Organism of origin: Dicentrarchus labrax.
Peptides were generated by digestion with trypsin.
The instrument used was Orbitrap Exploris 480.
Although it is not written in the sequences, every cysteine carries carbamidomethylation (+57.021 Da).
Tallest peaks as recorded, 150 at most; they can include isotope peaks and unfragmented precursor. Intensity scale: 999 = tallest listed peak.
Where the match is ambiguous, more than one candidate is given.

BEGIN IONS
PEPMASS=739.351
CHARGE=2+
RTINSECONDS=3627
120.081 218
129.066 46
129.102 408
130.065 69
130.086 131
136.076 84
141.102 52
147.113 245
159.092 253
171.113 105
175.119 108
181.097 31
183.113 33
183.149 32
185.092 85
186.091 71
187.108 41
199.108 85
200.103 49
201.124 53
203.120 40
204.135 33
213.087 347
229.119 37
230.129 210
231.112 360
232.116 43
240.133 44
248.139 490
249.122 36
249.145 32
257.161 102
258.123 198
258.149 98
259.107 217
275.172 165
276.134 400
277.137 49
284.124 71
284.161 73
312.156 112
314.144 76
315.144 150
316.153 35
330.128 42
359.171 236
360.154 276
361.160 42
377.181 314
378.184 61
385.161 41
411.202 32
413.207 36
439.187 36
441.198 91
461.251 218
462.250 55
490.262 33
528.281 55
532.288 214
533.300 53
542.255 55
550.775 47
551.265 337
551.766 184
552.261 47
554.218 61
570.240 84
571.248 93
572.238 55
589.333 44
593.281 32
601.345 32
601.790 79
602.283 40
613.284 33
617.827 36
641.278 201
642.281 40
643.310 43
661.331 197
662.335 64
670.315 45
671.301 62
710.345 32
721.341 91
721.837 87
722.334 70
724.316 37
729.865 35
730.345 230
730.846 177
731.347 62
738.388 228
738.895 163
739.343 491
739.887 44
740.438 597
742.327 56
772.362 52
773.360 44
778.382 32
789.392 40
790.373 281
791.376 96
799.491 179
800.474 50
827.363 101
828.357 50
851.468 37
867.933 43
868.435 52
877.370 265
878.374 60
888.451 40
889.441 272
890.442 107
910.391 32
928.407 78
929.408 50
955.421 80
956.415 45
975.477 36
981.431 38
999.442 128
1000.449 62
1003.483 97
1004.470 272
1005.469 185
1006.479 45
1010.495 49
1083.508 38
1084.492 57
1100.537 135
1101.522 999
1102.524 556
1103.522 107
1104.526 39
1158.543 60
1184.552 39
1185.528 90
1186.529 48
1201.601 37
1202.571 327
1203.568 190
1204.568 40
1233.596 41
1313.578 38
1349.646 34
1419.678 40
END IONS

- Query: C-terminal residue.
  Lysine, i.e. K.

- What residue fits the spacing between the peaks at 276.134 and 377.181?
  Measured gap 101.047 versus residue mass 101.048: a match to threonine (T).

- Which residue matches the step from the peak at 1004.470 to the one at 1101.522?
  Delta = 97.052; match: proline (P) (residue mass 97.053).

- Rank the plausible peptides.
  QFTPDVQ(+0.98)EAWQK [near certain]

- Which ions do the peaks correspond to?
  1101.522: y9, 1102.524: y9 isotope, 248.139: a2, 129.102: y1-H2O, 276.134: b2, 231.112: internal-FT-H2O, 213.087: internal-PD, 551.265: y9 2+, 1202.571: y10, 377.181: b3, 790.373: y6, 360.154: b3-NH3, 1004.470: y8, 889.441: y7, 159.092: immonium W, 147.113: y1, 359.171: b3-H2O, 730.345: p-H2O 2+, 120.081: immonium F, 461.251: y3, 259.107: b2-NH3, 532.288: y4, 641.278: internal-PDVQ(+0.98)EA, 258.123: b2-H2O, 661.331: y5, 1203.568: y10 isotope, 1005.469: y8 isotope, 551.766: y9 2+ isotope, 730.846: p-H2O 2+ isotope, 275.172: y2, 315.144: internal-WQ, 130.086: y1-NH3, 999.442: b9-H2O, 312.156: internal-PDV, 1103.522: y9 2nd isotope, 890.442: y7 isotope, 171.113: internal-TP-CO, 257.161: y2-H2O, 791.376: y6 isotope, 571.248: b5-H2O, 441.198: internal-PDVQ(+0.98), 1185.528: b10-H2O, 199.108: internal-TP, 185.092: internal-PD-CO, 570.240: internal-PDVQ(+0.98)E, 601.790: y10 2+, 928.407: b8-H2O, 662.335: y5 isotope, 671.301: b6-NH3, 731.347: p-H2O 2+ 2nd isotope, 1000.449: b9-H2O isotope, 378.184: b3 isotope, 1084.492: y9-NH3, 572.238: b5-NH3, 542.255: y9-H2O 2+, 462.250: y3 isotope, 201.124: internal-VQ(+0.98)-CO, 772.362: y6-H2O, 929.408: b8-H2O isotope, 277.137: b2 isotope, 1186.529: b10-H2O isotope, 670.315: b6-H2O, 1006.479: y8 2nd isotope, 773.360: y6-H2O isotope, 232.116: internal-FT-H2O isotope, 330.128: internal-Q(+0.98)EA, 361.160: b3-NH3 isotope, 1204.568: y10 2nd isotope, 642.281: internal-PDVQ(+0.98)EA isotope, 1184.552: y10-H2O, 1104.526: y9 3rd isotope, 1313.578: b11-H2O, 1083.508: y9-H2O, 229.119: internal-VQ(+0.98), 249.122: internal-FT, 1349.646: y11, 249.145: a2 isotope, 181.097: internal-TP-H2O

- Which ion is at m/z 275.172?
  m/z 275.172 is labelled y2, which refers to the last 2 residues (QK), charge 1+.

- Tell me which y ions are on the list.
  y1, y2, y3, y4, y5, y6, y7, y8, y9, y10 and y11.